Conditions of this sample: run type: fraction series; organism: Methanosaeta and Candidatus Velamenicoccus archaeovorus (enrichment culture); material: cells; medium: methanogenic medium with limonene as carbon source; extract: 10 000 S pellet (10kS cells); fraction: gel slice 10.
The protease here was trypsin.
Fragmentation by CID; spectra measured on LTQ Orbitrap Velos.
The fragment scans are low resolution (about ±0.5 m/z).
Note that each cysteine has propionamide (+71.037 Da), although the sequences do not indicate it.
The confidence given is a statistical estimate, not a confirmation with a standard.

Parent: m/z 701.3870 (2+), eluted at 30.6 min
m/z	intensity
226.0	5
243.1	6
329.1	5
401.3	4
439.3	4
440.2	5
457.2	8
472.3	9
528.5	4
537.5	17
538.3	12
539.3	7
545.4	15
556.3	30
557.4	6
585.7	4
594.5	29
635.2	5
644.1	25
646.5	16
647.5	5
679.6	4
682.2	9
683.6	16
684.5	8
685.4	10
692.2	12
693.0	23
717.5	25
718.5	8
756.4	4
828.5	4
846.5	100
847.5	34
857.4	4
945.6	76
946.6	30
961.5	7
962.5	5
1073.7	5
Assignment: DVNKVEATGLTVR [99%]
Precursor error: -2.1 ppm | Bonds covered: 8 of 12
Annotation: 329.1 b3; 439.3 b4-H2O; 440.2 b4-NH3; 457.2 b4; 537.5 y10^2; 545.4 y5; 556.3 b5; 557.4 b5 M+1; 594.5 y11^2; 644.1 y12^2; 646.5 y6; 647.5 y6 M+1; 685.4 b6; 692.2 parent-H2O^2; 717.5 y7; 718.5 y7 M+1; 756.4 b7; 828.5 y8-H2O; 846.5 y8; 847.5 y8 M+1; 857.4 b8; 945.6 y9; 946.6 y9 M+1; 1073.7 y10